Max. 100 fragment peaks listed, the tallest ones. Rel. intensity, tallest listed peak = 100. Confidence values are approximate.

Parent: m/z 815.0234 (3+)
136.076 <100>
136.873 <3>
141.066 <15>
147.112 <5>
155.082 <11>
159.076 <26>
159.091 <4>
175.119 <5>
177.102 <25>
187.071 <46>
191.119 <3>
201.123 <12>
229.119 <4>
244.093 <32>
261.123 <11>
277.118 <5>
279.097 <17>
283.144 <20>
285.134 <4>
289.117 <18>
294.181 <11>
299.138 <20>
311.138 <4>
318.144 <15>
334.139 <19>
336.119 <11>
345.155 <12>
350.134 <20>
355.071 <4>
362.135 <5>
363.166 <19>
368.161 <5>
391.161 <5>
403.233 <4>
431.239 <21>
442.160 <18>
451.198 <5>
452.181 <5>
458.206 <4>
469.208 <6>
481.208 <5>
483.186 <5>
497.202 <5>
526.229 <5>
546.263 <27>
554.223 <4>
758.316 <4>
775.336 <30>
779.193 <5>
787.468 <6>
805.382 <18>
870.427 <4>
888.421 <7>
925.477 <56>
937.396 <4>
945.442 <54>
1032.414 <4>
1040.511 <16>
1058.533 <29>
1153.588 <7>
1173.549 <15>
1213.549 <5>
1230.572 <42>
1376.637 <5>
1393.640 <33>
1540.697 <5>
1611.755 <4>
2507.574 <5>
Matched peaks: imm Y at 136.08 | y8 at 945.44 | b2 at 187.07 | y11 at 1230.57 | y12 at 1393.64 | b3 at 244.09 | y6 at 775.34 | y9 at 1058.53 | y4 at 546.26 | a2 at 159.08 | y3 at 431.24 | internal FY-CO at 283.14 | internal YDA at 350.13 | a4 at 363.17 | internal EGF at 334.14 | internal YYD at 442.16 | internal YD at 279.10 | y9-H2O at 1040.51 | y10 at 1173.55 | internal DL-CO at 201.12 | y2 at 294.18 | internal YGD at 336.12 | y7 at 888.42 | internal EGFY at 497.20 | y13 at 1540.70 | internal FYGD at 483.19 | a5 at 526.23 | y1 at 147.11 | y11-NH3 at 1213.55 | internal GFY at 368.16 | b4 at 391.16 | b9-H2O at 1032.41 | internal HF at 285.13 | internal FY at 311.14 | y6-NH3 at 758.32 | internal DL at 229.12 | y14 at 1611.76 | b5 at 554.22
Match: GEGFYYDAFYGDLGLNDDHFK [very strong, 99%]
Modifications: none | Molecular formula: C114H147N25O36 | Calculated monoisotopic mass: 2442.0441 Da | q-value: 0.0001 | Protein: threonine--tRNA ligase (KK1_012472, A0A151TGM6) | Residues: 173-193 | Species: Cajanus cajan | Order taken from the database: G1-E2, Y6-D7, N16-D17

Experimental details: The specimen is from Cajanus cajan. Sample details: material: leaf. Enzyme used for proteolysis: trypsin. Mass spectrometer used: Q Exactive HF.